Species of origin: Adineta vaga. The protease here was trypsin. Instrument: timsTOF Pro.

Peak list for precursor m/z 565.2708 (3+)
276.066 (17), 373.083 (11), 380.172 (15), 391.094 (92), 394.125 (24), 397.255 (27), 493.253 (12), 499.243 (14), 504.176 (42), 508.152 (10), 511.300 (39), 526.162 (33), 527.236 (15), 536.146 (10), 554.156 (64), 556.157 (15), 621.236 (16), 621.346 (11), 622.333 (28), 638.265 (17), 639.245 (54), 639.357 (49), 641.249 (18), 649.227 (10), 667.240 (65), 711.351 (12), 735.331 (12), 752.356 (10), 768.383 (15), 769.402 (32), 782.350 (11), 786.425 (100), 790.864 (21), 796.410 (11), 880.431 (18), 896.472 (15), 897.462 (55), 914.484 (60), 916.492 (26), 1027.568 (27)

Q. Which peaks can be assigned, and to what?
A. 397.26 [y3+], 511.30 [y4+], 639.36 [y5+], 786.43 [y6+], 914.48 [y7+], 1027.57 [y8+], 790.86 [y12++], 504.18 [b4+], 667.24 [b5+], 622.33 [y5-NH3+], 769.40 [y6-NH3+], 897.46 [y7-NH3+], 782.35 [y12-NH3++], 649.23 [b5-H2O+], 639.25 [a5+], 276.07 [internal-C[+57.0215]D], 391.09 [internal-C[+57.0215]DD], 394.13 [internal-DDY], 493.25 [internal-QNHL], 527.24 [internal-FQNH], 554.16 [internal-C[+57.0215]DDY]

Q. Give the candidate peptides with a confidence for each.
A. IC[+57.0215]DDYLQFQNHLK (99%)

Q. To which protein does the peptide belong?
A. Protein MIX23 (EDS130_LOCUS28609, A0A815B4L3, Adineta ricciae), residues 12 to 24 (other genes whose proteins hold it: 6).

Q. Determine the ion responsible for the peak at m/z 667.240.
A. At m/z 667.240: b5+, corresponding to the first 5 residues (ICDDY), charge 1+.